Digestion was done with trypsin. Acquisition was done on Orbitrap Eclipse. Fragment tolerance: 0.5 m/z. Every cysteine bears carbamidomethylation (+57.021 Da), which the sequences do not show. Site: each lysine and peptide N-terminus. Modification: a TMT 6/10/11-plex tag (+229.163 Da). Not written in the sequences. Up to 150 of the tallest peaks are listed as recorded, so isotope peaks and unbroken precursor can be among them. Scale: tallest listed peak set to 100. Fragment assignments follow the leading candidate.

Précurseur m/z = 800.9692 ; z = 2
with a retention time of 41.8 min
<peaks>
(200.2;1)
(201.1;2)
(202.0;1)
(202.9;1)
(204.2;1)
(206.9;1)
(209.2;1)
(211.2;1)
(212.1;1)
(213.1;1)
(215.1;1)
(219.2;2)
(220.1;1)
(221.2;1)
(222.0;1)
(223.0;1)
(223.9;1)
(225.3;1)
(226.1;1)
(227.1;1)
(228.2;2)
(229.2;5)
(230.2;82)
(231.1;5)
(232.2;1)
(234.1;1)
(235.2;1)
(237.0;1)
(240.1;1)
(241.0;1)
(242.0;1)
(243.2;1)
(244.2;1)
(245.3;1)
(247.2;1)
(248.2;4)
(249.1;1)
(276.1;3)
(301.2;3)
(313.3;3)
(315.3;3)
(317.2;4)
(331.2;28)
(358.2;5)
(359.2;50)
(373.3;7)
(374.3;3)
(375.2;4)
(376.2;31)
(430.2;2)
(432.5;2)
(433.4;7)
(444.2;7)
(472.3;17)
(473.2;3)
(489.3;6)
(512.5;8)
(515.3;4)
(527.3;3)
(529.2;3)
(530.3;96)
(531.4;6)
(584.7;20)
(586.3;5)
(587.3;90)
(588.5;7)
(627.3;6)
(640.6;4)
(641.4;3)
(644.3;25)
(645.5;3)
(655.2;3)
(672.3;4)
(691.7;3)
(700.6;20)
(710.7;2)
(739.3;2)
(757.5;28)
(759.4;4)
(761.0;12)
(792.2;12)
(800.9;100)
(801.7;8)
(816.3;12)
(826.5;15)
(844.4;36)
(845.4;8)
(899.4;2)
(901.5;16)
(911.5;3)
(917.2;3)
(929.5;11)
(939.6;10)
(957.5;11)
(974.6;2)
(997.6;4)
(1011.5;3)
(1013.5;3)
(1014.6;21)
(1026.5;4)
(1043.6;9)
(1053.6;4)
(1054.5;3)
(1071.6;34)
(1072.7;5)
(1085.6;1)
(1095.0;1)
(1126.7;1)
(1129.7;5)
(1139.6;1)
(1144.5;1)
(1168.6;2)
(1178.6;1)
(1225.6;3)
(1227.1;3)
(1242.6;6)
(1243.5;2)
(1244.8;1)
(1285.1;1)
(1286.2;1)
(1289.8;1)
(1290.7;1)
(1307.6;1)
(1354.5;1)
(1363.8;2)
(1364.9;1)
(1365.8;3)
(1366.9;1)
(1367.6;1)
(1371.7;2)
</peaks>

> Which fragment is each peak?
530.3 → y3
587.3 → b3
359.2 → b1
844.4 → y6
1071.6 → b8
376.2 → y1
757.5 → y5
331.2 → a1
644.3 → y4
1014.6 → y8
700.6 → b4
472.3 → b2
901.5 → y7
826.5 → b6-H2O or y6-H2O
792.2 → precursor-H2O++
929.5 → a7
957.5 → b7
939.6 → b7-H2O
1043.6 → a8
845.4 → y6 isotope
433.4 → y2
444.2 → a2
627.3 → y4-NH3
1242.6 → y10
531.4 → y3 isotope
1072.7 → b8 isotope
358.2 → y1-H2O
1129.7 → y9
1053.6 → b8-H2O
997.6 → y8-NH3
645.5 → y4 isotope
473.2 → b2 isotope
1225.6 → b10
1243.5 → y10 isotope
1168.6 → b9

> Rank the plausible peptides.
  ELDLGSLNPGK [near certain]

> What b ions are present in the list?
b1, b2, b3, b4, b7, b8, b9 and b10.